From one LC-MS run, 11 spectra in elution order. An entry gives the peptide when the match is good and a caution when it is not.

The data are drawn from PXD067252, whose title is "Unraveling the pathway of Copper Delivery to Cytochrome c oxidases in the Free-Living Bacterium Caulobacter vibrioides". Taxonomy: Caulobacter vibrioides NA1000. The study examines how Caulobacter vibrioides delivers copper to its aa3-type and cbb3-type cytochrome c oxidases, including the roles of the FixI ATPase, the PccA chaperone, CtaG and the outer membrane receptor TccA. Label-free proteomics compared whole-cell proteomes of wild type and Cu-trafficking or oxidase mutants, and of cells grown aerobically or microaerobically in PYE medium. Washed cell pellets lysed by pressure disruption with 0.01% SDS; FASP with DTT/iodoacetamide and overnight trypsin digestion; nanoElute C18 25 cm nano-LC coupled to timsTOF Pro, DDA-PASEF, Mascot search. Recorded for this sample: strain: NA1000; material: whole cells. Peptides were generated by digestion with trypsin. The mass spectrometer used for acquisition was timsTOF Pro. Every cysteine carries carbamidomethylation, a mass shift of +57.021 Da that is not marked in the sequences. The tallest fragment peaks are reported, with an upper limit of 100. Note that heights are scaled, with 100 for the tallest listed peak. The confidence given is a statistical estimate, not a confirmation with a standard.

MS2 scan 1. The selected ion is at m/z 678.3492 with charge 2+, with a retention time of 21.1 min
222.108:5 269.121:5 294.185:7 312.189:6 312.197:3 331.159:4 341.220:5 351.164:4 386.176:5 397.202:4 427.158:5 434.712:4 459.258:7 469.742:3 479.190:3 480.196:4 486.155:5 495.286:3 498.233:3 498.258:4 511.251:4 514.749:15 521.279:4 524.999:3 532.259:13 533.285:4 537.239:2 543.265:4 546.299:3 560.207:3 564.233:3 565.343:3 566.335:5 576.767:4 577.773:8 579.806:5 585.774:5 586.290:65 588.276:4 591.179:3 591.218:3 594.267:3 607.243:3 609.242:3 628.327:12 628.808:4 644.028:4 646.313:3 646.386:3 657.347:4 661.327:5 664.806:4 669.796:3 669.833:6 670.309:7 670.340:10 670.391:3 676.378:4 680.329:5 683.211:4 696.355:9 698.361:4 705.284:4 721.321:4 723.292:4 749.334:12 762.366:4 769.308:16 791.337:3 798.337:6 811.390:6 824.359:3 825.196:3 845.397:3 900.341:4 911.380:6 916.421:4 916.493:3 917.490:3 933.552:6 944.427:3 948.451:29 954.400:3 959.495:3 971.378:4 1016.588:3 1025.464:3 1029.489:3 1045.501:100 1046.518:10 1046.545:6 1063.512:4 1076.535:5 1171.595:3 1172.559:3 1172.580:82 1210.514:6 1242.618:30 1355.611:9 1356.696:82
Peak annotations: none
Best candidate: no peptide assigned

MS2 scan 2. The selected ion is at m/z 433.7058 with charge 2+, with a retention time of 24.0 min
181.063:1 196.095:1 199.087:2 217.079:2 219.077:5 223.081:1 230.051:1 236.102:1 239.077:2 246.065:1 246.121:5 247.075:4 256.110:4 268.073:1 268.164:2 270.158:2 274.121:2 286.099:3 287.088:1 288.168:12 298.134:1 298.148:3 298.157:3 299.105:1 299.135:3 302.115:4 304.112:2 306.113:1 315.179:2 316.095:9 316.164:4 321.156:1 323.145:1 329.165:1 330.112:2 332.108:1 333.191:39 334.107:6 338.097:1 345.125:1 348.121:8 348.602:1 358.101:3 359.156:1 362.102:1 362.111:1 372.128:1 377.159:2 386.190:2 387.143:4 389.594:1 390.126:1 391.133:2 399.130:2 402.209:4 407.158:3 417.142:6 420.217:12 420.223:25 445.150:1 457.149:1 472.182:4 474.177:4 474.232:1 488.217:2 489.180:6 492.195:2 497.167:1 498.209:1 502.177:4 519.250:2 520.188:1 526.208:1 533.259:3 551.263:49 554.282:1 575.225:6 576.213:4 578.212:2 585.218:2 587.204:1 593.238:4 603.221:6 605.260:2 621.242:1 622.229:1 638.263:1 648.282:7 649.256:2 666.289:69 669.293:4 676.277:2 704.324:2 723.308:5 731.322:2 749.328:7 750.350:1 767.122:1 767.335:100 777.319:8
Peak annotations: none
Best candidate: no confident match

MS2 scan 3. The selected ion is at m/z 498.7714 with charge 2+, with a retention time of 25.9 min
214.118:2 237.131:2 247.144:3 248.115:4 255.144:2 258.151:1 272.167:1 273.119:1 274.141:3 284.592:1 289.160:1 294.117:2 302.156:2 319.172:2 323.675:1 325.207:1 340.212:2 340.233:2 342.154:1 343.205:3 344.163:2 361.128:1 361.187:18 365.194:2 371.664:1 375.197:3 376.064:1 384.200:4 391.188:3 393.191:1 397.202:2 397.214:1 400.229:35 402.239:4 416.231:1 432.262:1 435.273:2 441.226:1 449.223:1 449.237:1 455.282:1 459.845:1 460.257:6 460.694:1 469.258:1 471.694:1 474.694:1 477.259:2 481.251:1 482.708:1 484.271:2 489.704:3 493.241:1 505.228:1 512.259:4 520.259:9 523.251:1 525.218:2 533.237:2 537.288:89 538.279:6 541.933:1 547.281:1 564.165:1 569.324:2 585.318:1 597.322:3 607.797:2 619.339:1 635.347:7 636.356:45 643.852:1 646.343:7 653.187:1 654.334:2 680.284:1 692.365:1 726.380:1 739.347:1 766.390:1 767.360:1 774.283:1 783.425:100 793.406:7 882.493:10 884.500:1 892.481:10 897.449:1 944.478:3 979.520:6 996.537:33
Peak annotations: none
Best candidate: no reliable match

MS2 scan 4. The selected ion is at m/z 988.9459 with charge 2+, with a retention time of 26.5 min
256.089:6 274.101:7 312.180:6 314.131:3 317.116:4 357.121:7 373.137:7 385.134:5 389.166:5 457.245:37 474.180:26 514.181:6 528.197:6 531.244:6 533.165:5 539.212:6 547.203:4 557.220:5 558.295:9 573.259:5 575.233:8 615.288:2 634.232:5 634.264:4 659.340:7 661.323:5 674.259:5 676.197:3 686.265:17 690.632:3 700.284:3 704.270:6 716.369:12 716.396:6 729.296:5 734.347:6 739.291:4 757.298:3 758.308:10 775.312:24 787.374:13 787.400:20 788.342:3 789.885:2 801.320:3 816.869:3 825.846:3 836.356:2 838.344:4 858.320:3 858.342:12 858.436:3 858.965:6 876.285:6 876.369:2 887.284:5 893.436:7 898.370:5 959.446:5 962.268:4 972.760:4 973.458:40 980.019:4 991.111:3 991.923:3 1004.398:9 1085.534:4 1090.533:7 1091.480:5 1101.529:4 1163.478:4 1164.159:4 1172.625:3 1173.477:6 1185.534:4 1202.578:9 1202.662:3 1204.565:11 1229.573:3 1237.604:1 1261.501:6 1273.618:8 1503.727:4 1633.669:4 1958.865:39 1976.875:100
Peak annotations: none
Best candidate: not identified
Part of the spectrum fits: ASDAETEATQNAAGTTFYK/2 at m/z 988.45, with b3 at 274.101 | y3 at 457.245 | b5 at 474.180 | y4 at 558.295 | b6 at 575.233 | y5 at 659.340 | b7 at 704.270 | b8 at 775.312 | y7 at 787.400 | y8 at 858.436

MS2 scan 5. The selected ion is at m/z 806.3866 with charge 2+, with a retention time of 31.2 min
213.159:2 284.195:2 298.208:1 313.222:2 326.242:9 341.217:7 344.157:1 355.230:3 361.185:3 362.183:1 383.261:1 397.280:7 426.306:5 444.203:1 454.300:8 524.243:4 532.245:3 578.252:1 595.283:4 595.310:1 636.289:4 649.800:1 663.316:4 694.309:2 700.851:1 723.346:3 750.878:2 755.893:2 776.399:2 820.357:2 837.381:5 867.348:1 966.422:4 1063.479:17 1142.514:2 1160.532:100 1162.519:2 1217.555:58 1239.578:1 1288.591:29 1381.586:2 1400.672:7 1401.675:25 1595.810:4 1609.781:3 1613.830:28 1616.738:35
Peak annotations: none
Best candidate: unidentified

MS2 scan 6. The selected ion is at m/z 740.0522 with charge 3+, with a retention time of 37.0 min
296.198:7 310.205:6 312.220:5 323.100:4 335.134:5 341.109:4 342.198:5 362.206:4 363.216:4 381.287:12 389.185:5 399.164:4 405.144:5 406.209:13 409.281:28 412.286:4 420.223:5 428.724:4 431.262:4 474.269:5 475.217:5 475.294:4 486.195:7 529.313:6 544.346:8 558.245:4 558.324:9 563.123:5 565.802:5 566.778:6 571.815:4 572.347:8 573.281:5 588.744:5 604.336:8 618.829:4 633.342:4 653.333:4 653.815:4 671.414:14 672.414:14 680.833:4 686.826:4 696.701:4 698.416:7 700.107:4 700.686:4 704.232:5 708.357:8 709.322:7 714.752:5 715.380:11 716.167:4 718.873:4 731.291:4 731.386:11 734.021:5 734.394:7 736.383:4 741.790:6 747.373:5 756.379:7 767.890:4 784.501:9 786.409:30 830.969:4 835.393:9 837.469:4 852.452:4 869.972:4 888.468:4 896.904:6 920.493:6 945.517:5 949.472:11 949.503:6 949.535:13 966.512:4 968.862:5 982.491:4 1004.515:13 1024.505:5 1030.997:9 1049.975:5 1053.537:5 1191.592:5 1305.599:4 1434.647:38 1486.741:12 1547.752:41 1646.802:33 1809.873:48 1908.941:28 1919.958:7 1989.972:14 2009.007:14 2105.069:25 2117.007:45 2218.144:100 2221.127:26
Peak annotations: none
Best candidate: unidentified

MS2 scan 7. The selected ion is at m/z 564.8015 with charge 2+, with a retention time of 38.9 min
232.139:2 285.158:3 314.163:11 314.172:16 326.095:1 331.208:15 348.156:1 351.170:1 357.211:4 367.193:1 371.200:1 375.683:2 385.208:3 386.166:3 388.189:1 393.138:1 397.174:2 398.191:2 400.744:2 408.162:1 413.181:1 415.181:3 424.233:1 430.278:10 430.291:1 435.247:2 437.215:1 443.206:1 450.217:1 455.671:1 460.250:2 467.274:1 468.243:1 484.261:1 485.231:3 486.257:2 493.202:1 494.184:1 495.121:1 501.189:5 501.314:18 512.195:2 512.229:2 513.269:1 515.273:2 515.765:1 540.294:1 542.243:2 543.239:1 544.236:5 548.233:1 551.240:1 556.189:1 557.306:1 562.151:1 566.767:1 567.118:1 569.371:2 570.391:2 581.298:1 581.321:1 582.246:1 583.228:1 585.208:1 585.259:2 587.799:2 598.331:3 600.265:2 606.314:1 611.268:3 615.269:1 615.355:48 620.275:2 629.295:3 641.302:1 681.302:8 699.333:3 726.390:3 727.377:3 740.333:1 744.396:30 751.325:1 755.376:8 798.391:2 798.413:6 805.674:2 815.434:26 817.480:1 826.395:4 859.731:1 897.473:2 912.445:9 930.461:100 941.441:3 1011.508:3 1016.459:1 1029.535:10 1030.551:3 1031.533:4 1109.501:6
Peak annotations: none
Best candidate: no peptide assigned

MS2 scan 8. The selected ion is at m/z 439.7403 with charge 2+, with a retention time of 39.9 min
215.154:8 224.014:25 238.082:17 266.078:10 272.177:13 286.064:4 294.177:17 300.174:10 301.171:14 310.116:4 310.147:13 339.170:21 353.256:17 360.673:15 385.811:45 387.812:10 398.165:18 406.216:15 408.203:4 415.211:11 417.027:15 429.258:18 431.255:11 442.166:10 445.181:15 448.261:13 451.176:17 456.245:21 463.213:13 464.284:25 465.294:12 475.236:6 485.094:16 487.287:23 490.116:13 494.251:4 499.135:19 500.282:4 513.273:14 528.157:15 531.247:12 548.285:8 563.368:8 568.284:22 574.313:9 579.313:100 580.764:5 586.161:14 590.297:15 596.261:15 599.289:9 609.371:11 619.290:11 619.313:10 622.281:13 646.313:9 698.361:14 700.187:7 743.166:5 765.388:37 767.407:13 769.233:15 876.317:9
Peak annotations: none
Best candidate: none found

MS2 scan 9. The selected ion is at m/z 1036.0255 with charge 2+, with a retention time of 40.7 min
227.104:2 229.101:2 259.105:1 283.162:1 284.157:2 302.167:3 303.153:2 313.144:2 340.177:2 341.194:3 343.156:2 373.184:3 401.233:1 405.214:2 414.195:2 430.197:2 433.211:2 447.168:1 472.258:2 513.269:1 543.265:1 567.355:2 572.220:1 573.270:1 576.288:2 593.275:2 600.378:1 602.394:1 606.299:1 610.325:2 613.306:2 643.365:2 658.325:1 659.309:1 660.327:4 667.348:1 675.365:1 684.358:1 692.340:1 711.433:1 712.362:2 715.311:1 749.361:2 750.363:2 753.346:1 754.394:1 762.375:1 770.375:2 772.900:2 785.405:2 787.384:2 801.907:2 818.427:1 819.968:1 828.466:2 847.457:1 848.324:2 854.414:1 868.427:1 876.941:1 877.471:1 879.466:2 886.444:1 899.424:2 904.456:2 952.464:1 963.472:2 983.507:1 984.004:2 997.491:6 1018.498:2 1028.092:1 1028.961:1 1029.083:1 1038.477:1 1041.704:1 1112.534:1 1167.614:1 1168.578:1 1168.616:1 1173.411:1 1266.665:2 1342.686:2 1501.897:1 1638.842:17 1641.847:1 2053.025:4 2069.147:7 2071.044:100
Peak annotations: none
Best candidate: not identified

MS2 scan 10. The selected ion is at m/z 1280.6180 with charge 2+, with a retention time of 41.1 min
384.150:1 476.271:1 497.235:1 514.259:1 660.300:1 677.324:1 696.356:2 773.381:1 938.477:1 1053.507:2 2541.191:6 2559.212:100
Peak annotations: none
Best candidate: no confident match
Part of the spectrum fits: QSGQLYLGDNETSIDELGYDITK/2 at m/z 1280.10, with y4 at 476.271 | b5 at 514.259 | b6 at 677.324 | y6 at 696.356 | y8 at 938.477 | y9 at 1053.507

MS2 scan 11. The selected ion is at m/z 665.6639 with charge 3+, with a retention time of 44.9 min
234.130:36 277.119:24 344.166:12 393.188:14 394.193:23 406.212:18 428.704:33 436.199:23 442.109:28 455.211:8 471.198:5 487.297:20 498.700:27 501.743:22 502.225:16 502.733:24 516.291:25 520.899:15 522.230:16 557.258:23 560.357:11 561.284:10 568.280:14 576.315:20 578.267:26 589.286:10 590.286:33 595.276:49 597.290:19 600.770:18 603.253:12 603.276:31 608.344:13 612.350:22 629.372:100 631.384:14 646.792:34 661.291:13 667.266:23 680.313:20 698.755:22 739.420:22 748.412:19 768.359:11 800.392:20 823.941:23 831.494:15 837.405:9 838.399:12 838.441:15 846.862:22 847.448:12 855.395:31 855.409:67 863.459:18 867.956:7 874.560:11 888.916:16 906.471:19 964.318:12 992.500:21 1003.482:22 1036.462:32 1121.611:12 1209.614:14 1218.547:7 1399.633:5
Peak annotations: none
Best candidate: no peptide assigned